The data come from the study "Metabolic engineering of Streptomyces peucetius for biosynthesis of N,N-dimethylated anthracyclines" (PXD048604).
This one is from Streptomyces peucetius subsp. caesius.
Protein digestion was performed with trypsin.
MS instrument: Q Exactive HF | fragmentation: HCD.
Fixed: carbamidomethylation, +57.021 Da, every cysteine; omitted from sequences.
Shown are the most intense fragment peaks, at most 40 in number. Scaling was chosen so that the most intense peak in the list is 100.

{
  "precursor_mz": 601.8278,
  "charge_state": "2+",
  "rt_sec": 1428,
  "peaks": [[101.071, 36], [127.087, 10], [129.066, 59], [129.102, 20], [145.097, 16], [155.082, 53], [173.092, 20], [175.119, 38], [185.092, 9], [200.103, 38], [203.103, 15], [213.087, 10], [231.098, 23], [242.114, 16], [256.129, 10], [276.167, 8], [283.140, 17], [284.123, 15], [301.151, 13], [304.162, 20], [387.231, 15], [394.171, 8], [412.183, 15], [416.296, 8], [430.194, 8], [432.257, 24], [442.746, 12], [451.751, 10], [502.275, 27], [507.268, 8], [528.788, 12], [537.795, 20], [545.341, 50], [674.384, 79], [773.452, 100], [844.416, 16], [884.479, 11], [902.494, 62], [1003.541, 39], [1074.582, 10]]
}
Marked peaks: y1 +R (175.119), y2 +E (304.162), y3 +K (432.257), y4 +L (545.341), y5 +E (674.384), y6 +V (773.452), y6^2 (387.231), y7 +E (902.494), y7^2 (451.751), y8 +T (1003.541), y8^2 (502.275), y9 +A (1074.582), y9^2 (537.795), b2 +GA (129.066), b3 +A (200.103), b4 +T (301.151), b5 +E (430.194), y7-18 (884.479), y7-18^2 (442.746), y9-18^2 (528.788), b4-18 (283.140), b5-18 (412.183), a2 (101.071), int(AT-28) (145.097), int(AT-18) (155.082), int(AT) (173.092), int(TE-28) (203.103), int(TE-18) (213.087), int(TE) (231.098)
Assignment: GAATEVELKER
Confidence: high, 90%
Could also be: none close
Modifications: none
Formula: C50H87N15O19
Error: +9.0 ppm
Share of listed intensity explained: 87%
Bond coverage: 9 of 10
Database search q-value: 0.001
Protein: Chaperonin GroEL (groL, A0ABY6I7C9)
Peptide ends: one end was not made by the enzyme
Order not fixed by the main ion series: G1-A2